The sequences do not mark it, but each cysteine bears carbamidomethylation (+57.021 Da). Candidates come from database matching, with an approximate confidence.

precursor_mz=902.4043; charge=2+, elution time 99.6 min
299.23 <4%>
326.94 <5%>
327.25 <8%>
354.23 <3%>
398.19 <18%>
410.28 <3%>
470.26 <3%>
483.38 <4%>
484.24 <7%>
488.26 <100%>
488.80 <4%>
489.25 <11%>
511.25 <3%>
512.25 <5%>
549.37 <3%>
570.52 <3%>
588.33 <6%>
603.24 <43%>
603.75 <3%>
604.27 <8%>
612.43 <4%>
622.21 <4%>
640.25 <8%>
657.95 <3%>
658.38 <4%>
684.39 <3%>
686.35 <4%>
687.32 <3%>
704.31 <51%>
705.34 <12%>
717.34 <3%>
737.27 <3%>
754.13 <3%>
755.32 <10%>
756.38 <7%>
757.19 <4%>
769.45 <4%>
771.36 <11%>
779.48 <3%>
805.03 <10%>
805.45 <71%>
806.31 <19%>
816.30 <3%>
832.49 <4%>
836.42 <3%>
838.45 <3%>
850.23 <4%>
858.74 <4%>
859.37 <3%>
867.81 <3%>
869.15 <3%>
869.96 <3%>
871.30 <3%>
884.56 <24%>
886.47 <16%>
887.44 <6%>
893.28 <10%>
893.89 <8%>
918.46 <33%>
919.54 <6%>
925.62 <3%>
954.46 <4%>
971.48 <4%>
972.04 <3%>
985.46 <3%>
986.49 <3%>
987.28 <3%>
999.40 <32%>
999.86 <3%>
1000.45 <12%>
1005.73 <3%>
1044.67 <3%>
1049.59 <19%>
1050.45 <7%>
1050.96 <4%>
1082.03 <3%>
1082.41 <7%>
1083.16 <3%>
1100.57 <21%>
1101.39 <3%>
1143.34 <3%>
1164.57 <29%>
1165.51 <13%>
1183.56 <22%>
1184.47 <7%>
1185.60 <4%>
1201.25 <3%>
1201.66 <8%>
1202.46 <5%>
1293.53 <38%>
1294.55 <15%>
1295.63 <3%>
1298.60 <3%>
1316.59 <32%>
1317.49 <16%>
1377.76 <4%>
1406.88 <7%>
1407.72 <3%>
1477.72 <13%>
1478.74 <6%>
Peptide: YYAIEDMLTTDPSER (0.99)
PTMs: none
Calculated mass: 1802.8033 Da
Bonds covered: 10 of 14
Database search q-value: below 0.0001
Taxon: Prymnesium parvum
Measured neutral mass: 1802.794 Da
Labelled peaks: 299.23: a2, 327.25: b2, 398.19: b3, 470.26: y4-H2O, 483.38: a4, 488.26: y4, 511.25: b4, 603.24: y5, 622.21: b5-H2O, 640.25: b5, 686.35: y6-H2O, 704.31: y6, 705.34: y6 13C, 737.27: b6-H2O, 755.32: b6, 805.45: y7, 806.31: y7 13C, 886.47: b7, 887.44: b7 13C, 893.28: parent-H2O(2+), 918.46: y8, 919.54: y8 13C, 971.48: a8, 999.40: b8, 1049.59: y9, 1050.45: y9 13C, 1082.41: b9-H2O, 1100.57: b9, 1101.39: b9 13C, 1164.57: y10, 1165.51: y10 13C, 1183.56: b10-H2O, 1184.47: b10-H2O 13C, 1201.66: b10, 1293.53: y11, 1294.55: y11 13C, 1298.60: b11-H2O, 1316.59: b11, 1317.49: b11 13C, 1477.72: y13, 1478.74: y13 13C

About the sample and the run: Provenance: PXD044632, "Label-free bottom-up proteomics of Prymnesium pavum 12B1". Organism of origin: Prymnesium parvum. Bottom-up label-free proteomics of the haptophyte alga Prymnesium parvum strain 12B1, aimed at finding tryptic peptides that confirm expression of the putative giant PKZILLA polyketide synthase proteins. One cell pellet was digested and injected three times as technical replicates. Protease used: trypsin. For these measurements the instrument was Orbitrap Fusion and fragmentation was done by CID. The fragment scans are low resolution (about ±0.5 m/z).